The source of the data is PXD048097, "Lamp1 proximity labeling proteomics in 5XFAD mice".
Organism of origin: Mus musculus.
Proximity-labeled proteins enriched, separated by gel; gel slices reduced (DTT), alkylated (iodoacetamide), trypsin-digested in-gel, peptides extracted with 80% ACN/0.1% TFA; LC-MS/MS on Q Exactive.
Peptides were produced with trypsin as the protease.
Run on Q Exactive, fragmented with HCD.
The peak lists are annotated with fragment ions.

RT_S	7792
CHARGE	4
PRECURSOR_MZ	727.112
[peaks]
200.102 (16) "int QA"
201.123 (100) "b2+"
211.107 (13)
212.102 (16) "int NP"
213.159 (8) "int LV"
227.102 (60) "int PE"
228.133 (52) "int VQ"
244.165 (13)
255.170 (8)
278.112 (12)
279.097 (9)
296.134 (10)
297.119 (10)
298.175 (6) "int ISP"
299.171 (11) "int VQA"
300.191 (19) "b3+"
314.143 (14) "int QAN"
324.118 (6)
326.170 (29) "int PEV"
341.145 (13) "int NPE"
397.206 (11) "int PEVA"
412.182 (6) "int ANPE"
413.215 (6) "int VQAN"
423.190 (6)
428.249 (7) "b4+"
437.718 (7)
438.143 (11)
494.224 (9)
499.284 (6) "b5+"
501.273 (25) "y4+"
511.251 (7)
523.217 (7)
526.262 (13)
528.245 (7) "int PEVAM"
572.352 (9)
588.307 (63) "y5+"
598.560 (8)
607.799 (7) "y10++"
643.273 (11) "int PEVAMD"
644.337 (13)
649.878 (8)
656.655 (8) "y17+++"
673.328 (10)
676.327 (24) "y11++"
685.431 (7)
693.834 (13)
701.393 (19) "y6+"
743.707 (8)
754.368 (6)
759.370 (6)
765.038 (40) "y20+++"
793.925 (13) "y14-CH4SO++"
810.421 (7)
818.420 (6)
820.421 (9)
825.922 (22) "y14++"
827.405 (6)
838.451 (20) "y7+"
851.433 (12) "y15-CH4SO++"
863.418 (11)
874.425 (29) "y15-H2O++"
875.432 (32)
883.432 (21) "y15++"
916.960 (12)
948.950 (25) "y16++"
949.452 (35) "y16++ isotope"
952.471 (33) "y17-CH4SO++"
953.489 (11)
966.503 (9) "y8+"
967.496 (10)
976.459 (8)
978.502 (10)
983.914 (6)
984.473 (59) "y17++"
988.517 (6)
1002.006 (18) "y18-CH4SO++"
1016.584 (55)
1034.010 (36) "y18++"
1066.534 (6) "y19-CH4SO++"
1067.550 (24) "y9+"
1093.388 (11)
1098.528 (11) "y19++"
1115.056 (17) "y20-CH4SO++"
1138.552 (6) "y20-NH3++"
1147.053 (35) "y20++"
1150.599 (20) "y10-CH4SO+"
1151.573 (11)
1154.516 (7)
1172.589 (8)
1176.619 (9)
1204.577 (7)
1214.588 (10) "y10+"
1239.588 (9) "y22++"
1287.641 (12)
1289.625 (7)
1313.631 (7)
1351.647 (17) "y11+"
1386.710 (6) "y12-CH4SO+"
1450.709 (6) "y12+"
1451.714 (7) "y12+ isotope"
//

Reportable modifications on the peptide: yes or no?
Yes, it is modified: oxidation on M17.

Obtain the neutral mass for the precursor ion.
The calculation (m/z − 1.00728) × 4 returns 2904.419 Da.

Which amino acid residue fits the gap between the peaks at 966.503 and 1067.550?
Peak-to-peak difference 101.047; matches threonine (T), residue mass 101.048.

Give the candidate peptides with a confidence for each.
- SLVQANPEVAMDSIVHM[Oxidation]TQHISPTQR, 99%

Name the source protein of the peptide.
Acetyl-CoA carboxylase 1 (Acaca, Q5SWU9), residues 2305 to 2330.

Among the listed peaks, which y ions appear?
y4, y5, y6, y7, y8, y9, y10, y11, y12, y14, y15, y16, y17, y18, y19, y20 and y22.